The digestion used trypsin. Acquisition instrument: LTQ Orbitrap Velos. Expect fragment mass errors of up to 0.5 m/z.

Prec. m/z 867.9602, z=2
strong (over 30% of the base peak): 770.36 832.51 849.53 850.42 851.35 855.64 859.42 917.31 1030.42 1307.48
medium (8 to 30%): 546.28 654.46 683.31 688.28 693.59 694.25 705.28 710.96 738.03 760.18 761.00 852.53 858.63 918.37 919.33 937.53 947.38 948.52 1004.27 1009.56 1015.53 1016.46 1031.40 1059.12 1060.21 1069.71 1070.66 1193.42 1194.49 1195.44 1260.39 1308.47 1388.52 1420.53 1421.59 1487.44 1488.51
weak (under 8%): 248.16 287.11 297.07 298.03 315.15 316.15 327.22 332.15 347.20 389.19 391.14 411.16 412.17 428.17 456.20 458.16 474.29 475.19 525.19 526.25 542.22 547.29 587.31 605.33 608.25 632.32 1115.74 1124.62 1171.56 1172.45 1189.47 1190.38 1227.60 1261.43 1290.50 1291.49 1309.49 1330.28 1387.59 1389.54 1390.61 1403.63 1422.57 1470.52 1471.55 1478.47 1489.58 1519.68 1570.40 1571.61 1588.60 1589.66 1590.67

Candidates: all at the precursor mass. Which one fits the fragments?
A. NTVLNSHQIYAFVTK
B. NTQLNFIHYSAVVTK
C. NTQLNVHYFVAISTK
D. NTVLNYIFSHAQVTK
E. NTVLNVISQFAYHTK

D fits best. Per candidate, the matched b and y ions number 15 for A, 7 for B, 5 for C, 24 for D and 14 for E.

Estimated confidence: 0.99
Labelled peaks: y(2) = 248.16; y(3) = 347.20; y(4) = 475.19; y(5) = 546.28; y(6) = 683.31; y(7) = 770.36; y(8) = 917.31; y(9) = 1030.42; y(10) = 1193.42; y(11) = 1307.48; y(11)(2+) = 654.46; y(12) = 1420.53; y(12)(2+) = 710.96; y(13) = 1519.68; y(13)(2+) = 760.18; b(3) = 315.15; b(4) = 428.17; b(5) = 542.22; b(6) = 705.28; b(10) = 1189.47; b(11) = 1260.39; b(12) = 1388.52; b(13) = 1487.44; b(14) = 1588.60; y(4)-NH3 = 458.16; y(11)-NH3 = 1290.50; y(12)-NH3 = 1403.63; b(3)-H2O = 297.07; b(4)-NH3 = 411.16; b(5)-NH3 = 525.19; b(6)-NH3 = 688.28; b(8)-H2O = 947.38; b(10)-H2O = 1171.56; b(10)-NH3 = 1172.45; b(13)-NH3 = 1470.52; b(14)-NH3 = 1571.61; a(3) = 287.11; p-H2O(2+) = 858.63; y(5) isotope = 547.29; y(8) isotope = 918.37; y(9) isotope = 1031.40; b(10) isotope = 1190.38; y(10) isotope = 1194.49; b(11) isotope = 1261.43; y(11) isotope = 1308.47; b(12) isotope = 1389.54; y(12) isotope = 1421.59; b(13)-NH3 isotope = 1471.55; b(13) isotope = 1488.51; b(14) isotope = 1589.66